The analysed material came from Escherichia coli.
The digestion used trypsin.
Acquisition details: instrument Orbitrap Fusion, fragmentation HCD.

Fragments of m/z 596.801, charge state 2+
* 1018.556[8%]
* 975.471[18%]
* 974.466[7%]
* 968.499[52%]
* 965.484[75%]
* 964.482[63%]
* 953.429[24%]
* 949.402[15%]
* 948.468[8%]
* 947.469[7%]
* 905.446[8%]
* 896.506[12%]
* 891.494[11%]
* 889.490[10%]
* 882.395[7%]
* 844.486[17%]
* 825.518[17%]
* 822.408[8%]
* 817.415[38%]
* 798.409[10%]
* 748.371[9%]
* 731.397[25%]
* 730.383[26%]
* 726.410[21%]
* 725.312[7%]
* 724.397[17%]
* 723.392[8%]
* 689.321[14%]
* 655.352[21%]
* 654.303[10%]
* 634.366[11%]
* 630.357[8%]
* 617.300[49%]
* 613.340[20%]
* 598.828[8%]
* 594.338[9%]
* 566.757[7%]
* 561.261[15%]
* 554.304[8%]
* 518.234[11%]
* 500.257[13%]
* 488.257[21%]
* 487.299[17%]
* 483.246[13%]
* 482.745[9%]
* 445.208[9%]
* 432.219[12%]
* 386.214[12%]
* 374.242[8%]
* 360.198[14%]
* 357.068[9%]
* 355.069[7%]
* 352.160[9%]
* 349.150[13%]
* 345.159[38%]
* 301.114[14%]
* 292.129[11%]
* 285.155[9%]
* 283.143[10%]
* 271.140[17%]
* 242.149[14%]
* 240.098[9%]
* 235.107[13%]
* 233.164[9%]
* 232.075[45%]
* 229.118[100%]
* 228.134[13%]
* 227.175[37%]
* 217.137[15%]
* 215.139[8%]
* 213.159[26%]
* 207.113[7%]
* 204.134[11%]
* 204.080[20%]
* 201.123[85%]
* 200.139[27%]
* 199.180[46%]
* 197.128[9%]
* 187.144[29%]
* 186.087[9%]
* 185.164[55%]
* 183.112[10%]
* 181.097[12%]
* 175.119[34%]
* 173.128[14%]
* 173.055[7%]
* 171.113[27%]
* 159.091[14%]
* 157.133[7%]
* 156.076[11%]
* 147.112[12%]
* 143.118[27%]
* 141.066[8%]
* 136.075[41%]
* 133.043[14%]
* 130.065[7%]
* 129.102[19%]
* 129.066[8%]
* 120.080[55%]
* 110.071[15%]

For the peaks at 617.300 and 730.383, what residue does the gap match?
The two peaks differ by 113.083; this matches leucine or isoleucine (L/I), residue mass 113.084.

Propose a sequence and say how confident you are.
VEFSIEQGQR (prob. 0.99)

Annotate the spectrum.
229.118 b2
201.123 a2
965.484 y8+i
964.482 y8
120.080 imm F
617.300 y5
817.415 y7
175.119 y1
730.383 y6
488.257 y4
360.198 y3
445.208 b4-18
482.745 y8^2

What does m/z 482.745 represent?
m/z 482.745 represents y8^2, namely the last 8 residues (FSIEQGQR), charge 2+.

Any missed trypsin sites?
Zero.

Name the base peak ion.
The ion b2 gives the peak at m/z 229.118; it corresponds to the first 2 residues (VE), charge 1+.

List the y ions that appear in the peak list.
y1, y3, y4, y5, y6, y7 and y8.